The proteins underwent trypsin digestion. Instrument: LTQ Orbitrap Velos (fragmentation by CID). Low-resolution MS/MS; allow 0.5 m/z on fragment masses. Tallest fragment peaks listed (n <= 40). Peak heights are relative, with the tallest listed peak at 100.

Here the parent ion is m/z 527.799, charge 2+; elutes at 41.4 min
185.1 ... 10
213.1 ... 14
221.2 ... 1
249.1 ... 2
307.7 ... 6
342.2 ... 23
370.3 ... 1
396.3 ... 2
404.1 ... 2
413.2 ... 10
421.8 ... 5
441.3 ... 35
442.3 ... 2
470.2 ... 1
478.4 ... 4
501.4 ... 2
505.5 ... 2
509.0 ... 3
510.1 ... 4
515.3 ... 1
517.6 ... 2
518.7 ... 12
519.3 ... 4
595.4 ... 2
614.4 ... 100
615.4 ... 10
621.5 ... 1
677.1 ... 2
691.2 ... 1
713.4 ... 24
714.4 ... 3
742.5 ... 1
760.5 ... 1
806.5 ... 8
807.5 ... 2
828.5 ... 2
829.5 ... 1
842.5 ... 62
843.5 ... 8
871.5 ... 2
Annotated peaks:
* 185.1 = a2
* 213.1 = b2
* 307.7 = y5 2+
* 342.2 = b3
* 421.8 = y7 2+
* 441.3 = b4
* 442.3 = b4 iso1
* 478.4 = y8 2+
* 518.7 = precursor-H2O 2+
* 614.4 = y5
* 615.4 = y5 iso1
* 713.4 = y6
* 714.4 = y6 iso1
* 842.5 = y7
* 843.5 = y7 iso1
Likeliest peptide: VIEVPLNDR (99%)
Modified residues: none
Elemental formula: C46H79N13O15
Explained intensity: 84%
Bonds covered: 4 of 8
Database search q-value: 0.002